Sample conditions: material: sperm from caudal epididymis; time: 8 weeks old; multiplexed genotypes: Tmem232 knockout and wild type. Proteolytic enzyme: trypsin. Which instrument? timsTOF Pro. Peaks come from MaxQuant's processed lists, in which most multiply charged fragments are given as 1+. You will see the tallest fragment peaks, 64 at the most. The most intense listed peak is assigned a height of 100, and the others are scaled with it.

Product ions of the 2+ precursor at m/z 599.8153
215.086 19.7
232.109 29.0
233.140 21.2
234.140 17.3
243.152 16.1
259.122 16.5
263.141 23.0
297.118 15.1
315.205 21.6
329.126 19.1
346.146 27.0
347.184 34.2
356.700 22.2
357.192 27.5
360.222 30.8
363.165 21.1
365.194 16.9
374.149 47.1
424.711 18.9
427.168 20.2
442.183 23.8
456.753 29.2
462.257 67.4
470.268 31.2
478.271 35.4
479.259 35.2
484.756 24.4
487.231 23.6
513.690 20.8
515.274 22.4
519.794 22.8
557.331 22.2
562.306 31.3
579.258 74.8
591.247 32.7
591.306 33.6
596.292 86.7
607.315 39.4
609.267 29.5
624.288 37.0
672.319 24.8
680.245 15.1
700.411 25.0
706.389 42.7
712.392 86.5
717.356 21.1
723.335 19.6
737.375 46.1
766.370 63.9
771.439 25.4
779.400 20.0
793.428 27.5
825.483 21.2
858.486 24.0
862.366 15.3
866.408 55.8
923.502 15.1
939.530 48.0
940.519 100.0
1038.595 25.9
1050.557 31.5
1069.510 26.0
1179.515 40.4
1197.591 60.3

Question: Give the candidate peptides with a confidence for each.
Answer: C[Carbamidomethyl]VNLHIEVSK - confident, 99%

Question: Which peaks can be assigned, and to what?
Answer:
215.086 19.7 [unassigned]
232.109 29.0 [a2]
233.140 21.2 [unassigned]
234.140 17.3 [unassigned]
243.152 16.1 [unassigned]
259.122 16.5 [unassigned]
263.141 23.0 [unassigned]
297.118 15.1 [unassigned]
315.205 21.6 [y3-H2O]
329.126 19.1 [unassigned]
346.146 27.0 [unassigned]
347.184 34.2 [unassigned]
356.700 22.2 [y6²⁺]
357.192 27.5 [unassigned]
360.222 30.8 [unassigned]
363.165 21.1 [unassigned]
365.194 16.9 [internal NLH]
374.149 47.1 [b3]
424.711 18.9 [b7-H2O²⁺]
427.168 20.2 [unassigned]
442.183 23.8 [unassigned]
456.753 29.2 [unassigned]
462.257 67.4 [y4]
470.268 31.2 [y8²⁺]
478.271 35.4 [unassigned]
479.259 35.2 [internal HIEV]
484.756 24.4 [unassigned]
487.231 23.6 [b4]
513.690 20.8 [unassigned]
515.274 22.4 [unassigned]
519.794 22.8 [y9²⁺]
557.331 22.2 [y5-H2O]
562.306 31.3 [unassigned]
579.258 74.8 [unassigned]
591.247 32.7 [unassigned]
591.306 33.6 [p-NH3²⁺]
596.292 86.7 [a5]
607.315 39.4 [unassigned]
609.267 29.5 [unassigned]
624.288 37.0 [b5]
672.319 24.8 [unassigned]
680.245 15.1 [unassigned]
700.411 25.0 [unassigned]
706.389 42.7 [unassigned]
712.392 86.5 [y6]
717.356 21.1 [unassigned]
723.335 19.6 [unassigned]
737.375 46.1 [b6]
766.370 63.9 [unassigned]
771.439 25.4 [unassigned]
779.400 20.0 [unassigned]
793.428 27.5 [unassigned]
825.483 21.2 [y7]
858.486 24.0 [unassigned]
862.366 15.3 [unassigned]
866.408 55.8 [b7]
923.502 15.1 [unassigned]
939.530 48.0 [y8]
940.519 100.0 [unassigned]
1038.595 25.9 [y9]
1050.557 31.5 [unassigned]
1069.510 26.0 [unassigned]
1179.515 40.4 [unassigned]
1197.591 60.3 [unassigned]